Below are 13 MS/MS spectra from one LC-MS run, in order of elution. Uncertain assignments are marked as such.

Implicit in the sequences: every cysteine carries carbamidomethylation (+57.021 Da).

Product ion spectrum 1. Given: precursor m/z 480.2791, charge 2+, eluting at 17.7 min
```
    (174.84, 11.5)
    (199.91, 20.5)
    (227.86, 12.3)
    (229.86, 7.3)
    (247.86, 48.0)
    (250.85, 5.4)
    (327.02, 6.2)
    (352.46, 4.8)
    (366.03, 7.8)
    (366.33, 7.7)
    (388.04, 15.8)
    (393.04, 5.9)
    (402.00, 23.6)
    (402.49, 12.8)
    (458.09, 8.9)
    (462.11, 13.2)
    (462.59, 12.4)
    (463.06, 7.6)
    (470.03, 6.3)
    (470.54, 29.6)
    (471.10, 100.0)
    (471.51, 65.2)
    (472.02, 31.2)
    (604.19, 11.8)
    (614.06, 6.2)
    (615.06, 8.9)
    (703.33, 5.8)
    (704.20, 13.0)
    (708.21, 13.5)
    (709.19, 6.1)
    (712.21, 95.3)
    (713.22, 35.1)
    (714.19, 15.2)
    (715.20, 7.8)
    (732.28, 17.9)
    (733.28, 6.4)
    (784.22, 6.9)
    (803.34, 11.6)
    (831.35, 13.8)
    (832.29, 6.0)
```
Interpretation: GVVNKVDTK
Match probability: 0.90
Bond coverage: 4 of 8; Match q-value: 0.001; Neutral mass: 958.544 Da; Order not fixed by the main ion series: G1-V2, N4-K5, V6-D7, T8-K9
Identified fragments: parent-H2O++ = 471.10 | b(7) = 712.21 | y(2) = 247.86 | b(7) isotope = 713.22 | y(7)++ = 402.00 | y(4) = 462.11 | y(6) = 704.20 | y(7) = 803.34 | y(7)-H2O++ = 393.04 | y(6)++ = 352.46

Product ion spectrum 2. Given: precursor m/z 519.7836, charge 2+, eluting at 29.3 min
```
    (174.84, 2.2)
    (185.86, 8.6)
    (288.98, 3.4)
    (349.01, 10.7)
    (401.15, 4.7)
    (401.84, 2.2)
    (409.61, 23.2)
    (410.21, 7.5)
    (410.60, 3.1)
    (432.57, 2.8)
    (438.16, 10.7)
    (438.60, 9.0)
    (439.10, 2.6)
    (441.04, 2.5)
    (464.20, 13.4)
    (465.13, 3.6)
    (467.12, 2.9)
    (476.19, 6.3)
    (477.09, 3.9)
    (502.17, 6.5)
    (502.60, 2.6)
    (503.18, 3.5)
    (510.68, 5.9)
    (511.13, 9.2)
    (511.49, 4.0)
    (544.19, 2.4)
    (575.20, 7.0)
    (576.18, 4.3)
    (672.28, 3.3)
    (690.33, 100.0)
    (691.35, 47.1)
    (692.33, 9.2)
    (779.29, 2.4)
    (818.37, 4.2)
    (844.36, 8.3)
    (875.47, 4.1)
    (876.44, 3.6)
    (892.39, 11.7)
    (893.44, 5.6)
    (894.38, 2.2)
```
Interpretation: YGKPEFGLK
Match probability: 0.99
Bond coverage: 6 of 8; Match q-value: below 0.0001; Neutral mass: 1037.553 Da; Order not fixed by the main ion series: P4-E5, F6-G7
Identified fragments: y(6) = 690.33 | y(6) isotope = 691.35 | y(7)++ = 409.61 | y(4) = 464.20 | b(8) = 892.39 | b(3) = 349.01 | y(8)++ = 438.16 | parent-H2O++ = 510.68 | b(8) isotope = 893.44 | y(7) = 818.37 | y(8) = 875.47 | y(4) isotope = 465.13 | y(6)-H2O = 672.28 | b(7) = 779.29

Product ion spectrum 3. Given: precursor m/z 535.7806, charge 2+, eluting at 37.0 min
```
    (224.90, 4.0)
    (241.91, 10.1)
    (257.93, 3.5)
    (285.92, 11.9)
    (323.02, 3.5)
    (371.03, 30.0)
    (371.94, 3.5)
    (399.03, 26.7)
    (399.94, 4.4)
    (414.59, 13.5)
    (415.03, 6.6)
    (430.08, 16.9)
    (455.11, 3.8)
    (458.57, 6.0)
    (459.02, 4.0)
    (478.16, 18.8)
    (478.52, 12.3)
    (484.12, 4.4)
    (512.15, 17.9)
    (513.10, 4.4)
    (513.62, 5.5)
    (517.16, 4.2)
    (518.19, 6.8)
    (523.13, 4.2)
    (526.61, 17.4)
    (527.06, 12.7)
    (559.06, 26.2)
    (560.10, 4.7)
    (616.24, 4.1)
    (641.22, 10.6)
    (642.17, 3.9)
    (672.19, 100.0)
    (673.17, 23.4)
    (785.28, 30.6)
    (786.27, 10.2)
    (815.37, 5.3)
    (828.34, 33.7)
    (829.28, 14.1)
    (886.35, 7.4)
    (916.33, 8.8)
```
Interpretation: GPMIIEPGEK
Match probability: 0.99
Bond coverage: 5 of 9; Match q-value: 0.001; Neutral mass: 1069.547 Da; Order not fixed by the main ion series: G1-P2, P7-K10
Identified fragments: y(6) = 672.19 | y(7) = 785.28 | a(4) = 371.03 | b(4) = 399.03 | y(5) = 559.06 | y(6) isotope = 673.17 | b(5) = 512.15 | parent-H2O++ = 526.61 | y(4) = 430.08 | b(3) = 285.92 | b(6) = 641.22 | y(7) isotope = 786.27 | y(8) = 916.33 | y(8)++ = 458.57 | y(5) isotope = 560.10 | a(5) = 484.12 | b(5) isotope = 513.10 | b(4) isotope = 399.94 | b(6) isotope = 642.17

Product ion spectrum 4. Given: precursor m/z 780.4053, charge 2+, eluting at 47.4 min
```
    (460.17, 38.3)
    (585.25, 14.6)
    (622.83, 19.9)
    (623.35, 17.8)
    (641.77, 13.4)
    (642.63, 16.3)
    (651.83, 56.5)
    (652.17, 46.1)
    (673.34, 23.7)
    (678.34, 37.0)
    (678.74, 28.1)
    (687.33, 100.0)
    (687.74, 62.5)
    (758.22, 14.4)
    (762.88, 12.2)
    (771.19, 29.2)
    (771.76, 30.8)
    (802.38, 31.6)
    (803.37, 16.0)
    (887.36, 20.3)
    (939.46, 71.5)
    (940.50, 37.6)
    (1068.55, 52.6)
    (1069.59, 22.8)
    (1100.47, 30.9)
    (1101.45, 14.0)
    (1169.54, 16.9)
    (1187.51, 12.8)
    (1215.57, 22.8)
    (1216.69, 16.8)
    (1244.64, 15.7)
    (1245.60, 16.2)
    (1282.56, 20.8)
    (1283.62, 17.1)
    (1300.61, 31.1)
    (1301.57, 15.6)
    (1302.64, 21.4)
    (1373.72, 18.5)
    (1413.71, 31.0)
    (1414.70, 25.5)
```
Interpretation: SVASFEHENVSLIK
Match probability: 0.99
Bond coverage: 11 of 13; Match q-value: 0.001; Neutral mass: 1558.796 Da; Order not fixed by the main ion series: S1-V2, N9-V10
Identified fragments: y(12)++ = 687.33 | y(8) = 939.46 | y(11)++ = 651.83 | y(9) = 1068.55 | y(4) = 460.17 | y(8) isotope = 940.50 | y(7) = 802.38 | b(12) = 1300.61 | b(13) = 1413.71 | b(10) = 1100.47 | parent-H2O++ = 771.76 | b(13) isotope = 1414.70 | y(6) = 673.34 | y(10) = 1215.57 | y(9) isotope = 1069.59 | y(11) = 1302.64 | b(12)-H2O = 1282.56 | b(8) = 887.36 | y(12) = 1373.72 | b(12)-H2O isotope = 1283.62 | b(11)-H2O = 1169.54 | y(10) isotope = 1216.69 | y(7) isotope = 803.37 | b(12) isotope = 1301.57 | b(7) = 758.22 | b(10) isotope = 1101.45 | b(11) = 1187.51

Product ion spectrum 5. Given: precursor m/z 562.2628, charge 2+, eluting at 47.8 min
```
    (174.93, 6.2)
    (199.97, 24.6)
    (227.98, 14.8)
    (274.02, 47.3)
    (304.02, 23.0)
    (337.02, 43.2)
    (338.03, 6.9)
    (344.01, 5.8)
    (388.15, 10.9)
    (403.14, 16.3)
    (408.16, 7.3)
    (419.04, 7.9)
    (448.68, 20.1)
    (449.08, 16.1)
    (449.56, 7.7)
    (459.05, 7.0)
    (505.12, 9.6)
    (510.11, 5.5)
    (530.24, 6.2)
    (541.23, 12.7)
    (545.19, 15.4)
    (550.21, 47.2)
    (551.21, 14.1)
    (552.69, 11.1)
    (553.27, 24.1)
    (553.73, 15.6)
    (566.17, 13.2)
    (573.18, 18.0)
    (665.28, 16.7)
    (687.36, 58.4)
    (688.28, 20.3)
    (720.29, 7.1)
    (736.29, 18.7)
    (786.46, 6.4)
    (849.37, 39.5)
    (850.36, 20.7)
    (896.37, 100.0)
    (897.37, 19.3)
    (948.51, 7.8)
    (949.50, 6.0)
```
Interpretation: NICAVFDER
Match probability: 0.99
Bond coverage: 8 of 8; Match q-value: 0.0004; Neutral mass: 1122.511 Da; Order not fixed by the main ion series: none
Identified fragments: y(7) = 896.37 | b(6)-H2O = 687.36 | a(2) = 199.97 | parent-H2O++ = 553.27 | y(2) = 304.02 | y(7)++ = 448.68 | y(7) isotope = 897.37 | y(6) = 736.29 | y(5) = 665.28 | b(2) = 227.98 | y(4) = 566.17 | b(5)-NH3 = 541.23 | b(3) = 388.15 | y(8)++ = 505.12 | y(3) = 419.04 | b(4) = 459.05 | a(5) = 530.24 | y(1) = 174.93

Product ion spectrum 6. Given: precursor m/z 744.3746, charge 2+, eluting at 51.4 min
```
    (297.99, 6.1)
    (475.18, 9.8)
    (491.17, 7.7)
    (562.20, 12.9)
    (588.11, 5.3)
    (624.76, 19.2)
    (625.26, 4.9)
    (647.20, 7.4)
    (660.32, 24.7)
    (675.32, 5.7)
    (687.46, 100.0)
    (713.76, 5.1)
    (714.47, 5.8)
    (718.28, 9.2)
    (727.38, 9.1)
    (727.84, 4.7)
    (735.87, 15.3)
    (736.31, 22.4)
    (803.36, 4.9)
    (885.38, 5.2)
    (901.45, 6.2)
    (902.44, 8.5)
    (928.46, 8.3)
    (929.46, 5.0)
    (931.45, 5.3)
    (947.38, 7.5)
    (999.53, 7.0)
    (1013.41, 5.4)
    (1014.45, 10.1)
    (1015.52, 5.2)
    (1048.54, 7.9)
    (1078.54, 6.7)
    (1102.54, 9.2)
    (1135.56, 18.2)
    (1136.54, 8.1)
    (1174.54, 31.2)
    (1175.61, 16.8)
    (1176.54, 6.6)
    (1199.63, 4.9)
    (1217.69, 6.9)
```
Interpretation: DRDAEALIEQATR
Match probability: 0.60
Lower-ranked matches: something unlisted (0.40)
Neutral mass: 1486.735 Da
Identified fragments: parent-NH3++ = 736.31 | y(4) = 475.18 | y(8) = 901.45 | b(9) = 1013.41 | y(11)-NH3 = 1199.63

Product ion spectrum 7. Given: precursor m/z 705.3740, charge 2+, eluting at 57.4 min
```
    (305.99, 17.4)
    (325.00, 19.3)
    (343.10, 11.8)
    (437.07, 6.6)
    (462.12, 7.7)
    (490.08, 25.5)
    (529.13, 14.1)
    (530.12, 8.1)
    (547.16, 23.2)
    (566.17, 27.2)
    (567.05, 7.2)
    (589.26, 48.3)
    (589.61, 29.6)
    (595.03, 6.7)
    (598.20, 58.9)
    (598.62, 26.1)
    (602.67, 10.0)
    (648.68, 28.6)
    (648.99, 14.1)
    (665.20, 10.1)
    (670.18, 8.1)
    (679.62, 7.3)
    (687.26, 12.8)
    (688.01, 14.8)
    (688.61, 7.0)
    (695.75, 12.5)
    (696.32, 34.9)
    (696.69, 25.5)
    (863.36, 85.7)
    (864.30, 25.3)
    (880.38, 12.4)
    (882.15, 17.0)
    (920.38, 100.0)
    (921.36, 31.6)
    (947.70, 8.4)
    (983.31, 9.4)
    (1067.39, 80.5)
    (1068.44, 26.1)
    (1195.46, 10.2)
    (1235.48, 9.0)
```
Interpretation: ITQFGPTVEVYR
Match probability: 0.99
Bond coverage: 9 of 11; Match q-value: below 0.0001; Neutral mass: 1408.733 Da; Order not fixed by the main ion series: P6-T7, V10-Y11
Identified fragments: y(8) = 920.38 | y(7) = 863.36 | y(9) = 1067.39 | y(10)++ = 598.20 | y(10)-H2O++ = 589.26 | parent-H2O++ = 696.32 | y(8) isotope = 921.36 | y(11)++ = 648.68 | y(4) = 566.17 | y(9) isotope = 1068.44 | b(4) = 490.08 | y(7) isotope = 864.30 | b(5) = 547.16 | b(3)-H2O = 325.00 | b(5)-H2O = 529.13 | b(3) = 343.10 | y(10) = 1195.46 | y(5) = 665.20 | b(11) = 1235.48 | a(4) = 462.12 | y(4) isotope = 567.05 | y(3) = 437.07

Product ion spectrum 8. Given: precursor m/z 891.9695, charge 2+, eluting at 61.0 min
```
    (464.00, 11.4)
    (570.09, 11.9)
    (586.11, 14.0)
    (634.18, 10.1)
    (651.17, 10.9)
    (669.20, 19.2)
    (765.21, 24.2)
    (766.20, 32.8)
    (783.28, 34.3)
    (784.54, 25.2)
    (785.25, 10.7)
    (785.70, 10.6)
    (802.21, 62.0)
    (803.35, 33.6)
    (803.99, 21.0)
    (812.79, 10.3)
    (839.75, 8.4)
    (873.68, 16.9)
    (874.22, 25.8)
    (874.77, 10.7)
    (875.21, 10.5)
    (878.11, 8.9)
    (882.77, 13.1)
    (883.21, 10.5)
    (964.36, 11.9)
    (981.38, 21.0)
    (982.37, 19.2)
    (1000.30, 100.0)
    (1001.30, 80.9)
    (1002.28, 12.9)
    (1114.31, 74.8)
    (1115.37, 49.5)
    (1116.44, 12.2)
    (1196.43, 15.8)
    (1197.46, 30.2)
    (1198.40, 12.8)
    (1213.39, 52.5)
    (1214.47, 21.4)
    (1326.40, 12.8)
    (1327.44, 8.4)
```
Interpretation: ASIGQIVNPTPGSDALSR
Match probability: 0.90
Bond coverage: 6 of 17; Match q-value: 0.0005; Neutral mass: 1781.924 Da; Order not fixed by the main ion series: A1-S2, I3-Q5, P9-T10, P11-R18
Identified fragments: y(10) = 1000.30 | y(10) isotope = 1001.30 | y(11) = 1114.31 | y(8) = 802.21 | y(12) = 1213.39 | y(11) isotope = 1115.37 | b(8) = 783.28 | y(8) isotope = 803.35 | b(8)-NH3 = 766.20 | b(8)-H2O = 765.21 | y(12) isotope = 1214.47 | b(10) = 981.38 | b(7) = 669.20 | y(12)-NH3 = 1196.43 | parent-H2O++ = 882.77 | y(13) = 1326.40 | b(6) = 570.09 | b(10)-NH3 = 964.36 | b(7)-H2O = 651.17 | y(8)-NH3 = 785.25 | y(16)++ = 812.79 | y(13) isotope = 1327.44

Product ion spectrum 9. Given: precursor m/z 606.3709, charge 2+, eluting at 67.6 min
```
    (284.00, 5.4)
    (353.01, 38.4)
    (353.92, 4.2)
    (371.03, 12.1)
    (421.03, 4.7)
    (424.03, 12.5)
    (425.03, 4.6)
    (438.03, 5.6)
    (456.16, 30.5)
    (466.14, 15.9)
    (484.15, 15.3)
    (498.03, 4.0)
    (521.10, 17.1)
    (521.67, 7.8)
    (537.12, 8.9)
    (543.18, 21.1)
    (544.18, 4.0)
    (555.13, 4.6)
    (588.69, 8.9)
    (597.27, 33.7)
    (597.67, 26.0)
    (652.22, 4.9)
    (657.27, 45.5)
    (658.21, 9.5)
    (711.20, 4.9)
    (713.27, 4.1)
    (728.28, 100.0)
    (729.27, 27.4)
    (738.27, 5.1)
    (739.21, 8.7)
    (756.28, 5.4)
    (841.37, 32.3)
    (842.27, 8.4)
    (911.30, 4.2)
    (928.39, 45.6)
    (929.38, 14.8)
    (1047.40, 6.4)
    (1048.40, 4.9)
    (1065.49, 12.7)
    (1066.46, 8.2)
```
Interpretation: IGLSIANSPLVK
Match probability: 0.99
Bond coverage: 8 of 11; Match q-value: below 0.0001; Neutral mass: 1210.727 Da; Order not fixed by the main ion series: I1-G2, P9-V11
Identified fragments: y(7) = 728.28 | y(9) = 928.39 | y(6) = 657.27 | b(4)-H2O = 353.01 | parent-H2O++ = 597.27 | y(8) = 841.37 | y(4) = 456.16 | y(7) isotope = 729.27 | y(5) = 543.18 | y(10)++ = 521.10 | b(5)-H2O = 466.14 | b(5) = 484.15 | y(9) isotope = 929.38 | b(11) = 1065.49 | b(4) = 371.03 | y(6) isotope = 658.21 | b(6)-H2O = 537.12 | b(8)-NH3 = 739.21 | y(8) isotope = 842.27 | b(11) isotope = 1066.46 | b(11)-H2O = 1047.40 | b(3) = 284.00 | b(8) = 756.28 | b(8)-H2O = 738.27 | y(7)-NH3 = 711.20 | b(7)-NH3 = 652.22 | y(8)++ = 421.03 | b(6) = 555.13 | b(4)-H2O isotope = 353.92 | y(9)-NH3 = 911.30 | y(5) isotope = 544.18

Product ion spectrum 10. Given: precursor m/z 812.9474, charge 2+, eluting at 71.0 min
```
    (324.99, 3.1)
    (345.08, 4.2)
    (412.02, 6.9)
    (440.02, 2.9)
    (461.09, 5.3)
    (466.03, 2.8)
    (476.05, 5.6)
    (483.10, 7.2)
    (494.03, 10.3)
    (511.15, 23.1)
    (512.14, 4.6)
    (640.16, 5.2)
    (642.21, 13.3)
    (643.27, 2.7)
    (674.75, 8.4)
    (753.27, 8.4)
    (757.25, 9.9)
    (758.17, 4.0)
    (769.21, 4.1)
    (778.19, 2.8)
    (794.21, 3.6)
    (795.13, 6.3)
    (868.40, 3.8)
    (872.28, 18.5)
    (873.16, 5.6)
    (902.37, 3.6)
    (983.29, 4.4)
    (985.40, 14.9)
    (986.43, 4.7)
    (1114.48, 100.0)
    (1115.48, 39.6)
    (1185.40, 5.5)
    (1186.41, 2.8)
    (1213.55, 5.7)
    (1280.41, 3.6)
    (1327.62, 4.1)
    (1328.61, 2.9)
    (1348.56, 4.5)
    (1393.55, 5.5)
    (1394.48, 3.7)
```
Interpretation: SPLNVPDSGALLSVQK
Match probability: 0.90
Bond coverage: 5 of 15; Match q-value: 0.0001; Neutral mass: 1623.880 Da; Order not fixed by the main ion series: S1-L3, P6-D7, S8-L12, S13-K16
Identified fragments: y(11) = 1114.48 | y(11) isotope = 1115.48 | b(5) = 511.15 | b(5)-NH3 = 494.03 | a(5) = 483.10 | b(4) = 412.02 | y(12) = 1213.55 | y(4) = 461.09 | b(5) isotope = 512.14 | y(13) = 1327.62 | y(9) = 902.37 | y(13) isotope = 1328.61

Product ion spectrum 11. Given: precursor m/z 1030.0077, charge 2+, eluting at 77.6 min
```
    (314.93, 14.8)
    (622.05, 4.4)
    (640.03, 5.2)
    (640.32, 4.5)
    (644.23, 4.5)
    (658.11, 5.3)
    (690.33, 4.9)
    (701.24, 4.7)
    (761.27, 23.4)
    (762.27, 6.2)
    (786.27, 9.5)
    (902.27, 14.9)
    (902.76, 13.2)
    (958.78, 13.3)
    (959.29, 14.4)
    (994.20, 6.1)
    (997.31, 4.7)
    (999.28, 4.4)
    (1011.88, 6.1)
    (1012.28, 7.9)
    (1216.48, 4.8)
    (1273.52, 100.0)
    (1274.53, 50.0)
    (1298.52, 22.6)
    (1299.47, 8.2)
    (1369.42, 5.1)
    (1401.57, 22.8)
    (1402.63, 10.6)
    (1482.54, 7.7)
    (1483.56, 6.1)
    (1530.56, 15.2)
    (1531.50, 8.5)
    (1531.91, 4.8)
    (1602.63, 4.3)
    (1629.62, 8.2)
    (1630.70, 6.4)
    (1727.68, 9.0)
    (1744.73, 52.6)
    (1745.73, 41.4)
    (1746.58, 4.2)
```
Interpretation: AALGTDEKPNWDALFDPAK
Match probability: 0.99
Bond coverage: 11 of 18; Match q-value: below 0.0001; Neutral mass: 2058.001 Da; Order not fixed by the main ion series: G4-D6, P9-N10, W11-D12, P17-K19
Identified fragments: y(11) = 1273.52 | b(16) = 1744.73 | y(11) isotope = 1274.53 | b(16) isotope = 1745.73 | y(7) = 761.27 | y(12) = 1401.57 | b(12) = 1298.52 | y(13) = 1530.56 | y(16)++ = 902.27 | y(3) = 314.93 | y(17)++ = 959.29 | y(12) isotope = 1402.63 | b(8) = 786.27 | b(16)-NH3 = 1727.68 | y(13) isotope = 1531.50 | b(12) isotope = 1299.47 | b(15) = 1629.62 | b(14) = 1482.54 | b(15) isotope = 1630.70 | y(7) isotope = 762.27 | b(14) isotope = 1483.56 | b(7) = 658.11 | b(7)-H2O = 640.03 | b(13) = 1369.42 | y(6) = 690.33 | b(10) = 997.31 | y(12)++ = 701.24

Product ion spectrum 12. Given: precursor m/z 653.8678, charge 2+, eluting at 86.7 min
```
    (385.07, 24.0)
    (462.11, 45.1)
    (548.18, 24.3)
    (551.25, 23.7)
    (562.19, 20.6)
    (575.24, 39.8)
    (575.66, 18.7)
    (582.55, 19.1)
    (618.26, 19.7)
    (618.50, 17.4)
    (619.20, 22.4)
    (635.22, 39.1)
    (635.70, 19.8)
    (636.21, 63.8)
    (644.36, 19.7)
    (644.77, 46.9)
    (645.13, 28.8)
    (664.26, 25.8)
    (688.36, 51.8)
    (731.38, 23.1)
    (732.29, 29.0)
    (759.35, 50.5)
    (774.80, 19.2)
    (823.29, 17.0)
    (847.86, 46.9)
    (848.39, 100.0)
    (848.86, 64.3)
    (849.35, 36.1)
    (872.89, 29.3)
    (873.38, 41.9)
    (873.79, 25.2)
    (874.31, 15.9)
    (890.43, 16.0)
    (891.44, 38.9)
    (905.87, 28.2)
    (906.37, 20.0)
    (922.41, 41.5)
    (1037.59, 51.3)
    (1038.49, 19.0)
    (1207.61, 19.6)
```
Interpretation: VGIDYALIDLSK
Match probability: 0.99
Bond coverage: 8 of 11; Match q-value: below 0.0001; Neutral mass: 1305.721 Da; Order not fixed by the main ion series: D9-K12
Identified fragments: y(6) = 688.36 | y(9) = 1037.59 | y(7) = 759.35 | parent-H2O++ = 644.77 | y(4) = 462.11 | y(8) = 922.41 | y(5) = 575.24 | b(7) = 732.29 | b(5) = 548.18 | b(4) = 385.07 | b(6) = 619.20 | y(11) = 1207.61 | y(9) isotope = 1038.49 | y(10)++ = 575.66

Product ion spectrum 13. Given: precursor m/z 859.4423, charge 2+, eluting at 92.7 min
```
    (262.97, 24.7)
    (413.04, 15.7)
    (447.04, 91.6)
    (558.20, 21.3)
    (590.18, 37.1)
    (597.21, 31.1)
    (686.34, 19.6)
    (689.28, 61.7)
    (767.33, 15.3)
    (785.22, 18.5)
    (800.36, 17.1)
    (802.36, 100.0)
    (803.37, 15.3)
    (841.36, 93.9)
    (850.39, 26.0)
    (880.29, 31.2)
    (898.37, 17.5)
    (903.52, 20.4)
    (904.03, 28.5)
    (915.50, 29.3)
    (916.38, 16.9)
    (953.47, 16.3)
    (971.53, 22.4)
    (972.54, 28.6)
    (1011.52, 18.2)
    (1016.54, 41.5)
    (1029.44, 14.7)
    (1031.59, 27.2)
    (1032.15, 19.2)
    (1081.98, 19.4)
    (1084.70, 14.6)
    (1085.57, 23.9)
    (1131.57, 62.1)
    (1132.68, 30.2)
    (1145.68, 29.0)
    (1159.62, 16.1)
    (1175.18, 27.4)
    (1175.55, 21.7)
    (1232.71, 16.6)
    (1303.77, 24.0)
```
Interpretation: EGLDGTETIIVNGLMR
Match probability: 0.90
Bond coverage: 7 of 15; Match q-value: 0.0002; Neutral mass: 1716.870 Da; Order not fixed by the main ion series: E1-D4, G5-T6, N12-R16
Identified fragments: y(7) = 802.36 | y(6) = 689.28 | y(9) = 1016.54 | y(5) = 590.18 | y(8) = 915.50 | y(10) = 1145.68 | parent-H2O++ = 850.39 | y(12) = 1303.77 | b(8)-H2O = 785.22 | b(10)-H2O = 1011.52 | b(9)-H2O = 898.37 | b(10) = 1029.44

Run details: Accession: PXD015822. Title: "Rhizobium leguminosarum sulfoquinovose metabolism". The sample was prepared from Rhizobium cf. leguminosarum. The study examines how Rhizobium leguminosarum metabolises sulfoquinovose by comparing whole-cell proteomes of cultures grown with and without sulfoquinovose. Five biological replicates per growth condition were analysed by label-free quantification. The sample: material: whole cell lysate; treatment: sulfoquinovose. The peptides come from proteins digested with trypsin. Acquired on LTQ Orbitrap Elite with CID. The fragment scans are low resolution (about ±0.5 m/z).